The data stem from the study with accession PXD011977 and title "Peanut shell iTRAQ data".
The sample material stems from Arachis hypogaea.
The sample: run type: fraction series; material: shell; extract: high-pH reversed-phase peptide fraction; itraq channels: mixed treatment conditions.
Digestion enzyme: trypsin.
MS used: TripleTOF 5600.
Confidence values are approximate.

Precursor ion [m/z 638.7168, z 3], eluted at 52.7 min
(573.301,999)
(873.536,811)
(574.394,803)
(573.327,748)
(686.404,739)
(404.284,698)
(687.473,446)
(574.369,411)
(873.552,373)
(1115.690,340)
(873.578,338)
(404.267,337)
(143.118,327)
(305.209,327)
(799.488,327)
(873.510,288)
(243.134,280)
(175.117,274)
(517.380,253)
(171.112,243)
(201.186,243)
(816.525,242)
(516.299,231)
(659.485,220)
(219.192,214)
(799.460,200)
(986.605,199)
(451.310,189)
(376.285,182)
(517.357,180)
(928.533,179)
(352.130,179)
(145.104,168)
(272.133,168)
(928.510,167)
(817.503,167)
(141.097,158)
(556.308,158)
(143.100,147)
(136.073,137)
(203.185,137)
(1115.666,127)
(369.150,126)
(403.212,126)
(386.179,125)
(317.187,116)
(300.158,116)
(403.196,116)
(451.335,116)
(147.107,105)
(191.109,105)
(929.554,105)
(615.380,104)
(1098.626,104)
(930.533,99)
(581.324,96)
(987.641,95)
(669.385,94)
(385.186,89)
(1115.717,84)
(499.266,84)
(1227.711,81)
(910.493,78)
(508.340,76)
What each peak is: 573.30 is y5; 873.54 is b6; 574.39 is b3; 686.40 is y6; 404.28 is b1; 687.47 is b4; 143.12 is int. LG-CO; 799.49 is y7; 243.13 is int. IE; 175.12 is y1; 171.11 is int. LG; 816.53 is b5; 986.61 is b7; 376.29 is a1; 517.36 is b2; 272.13 is y2-NH3; 928.51 is y8; 1115.67 is b8; 403.21 is y3; 386.18 is y3-NH3; 300.16 is int. GIE; 1098.63 is y10; 499.27 is y4-NH3; 910.49 is y8-H2O
Putative IDs: {"[iTRAQ8plex]-VLGIEGIELIGINNR": "confident, 99%"}
Modified residues: an iTRAQ 8-plex tag on the N-terminus
Molecular formula: C78[13C]7H148N23[15N]O25
Precursor mass error: +1.7 ppm
Cleavages seen: 12 of 14
Observed mass: 1913.129 Da
Residues the ladder does not order: G11-I12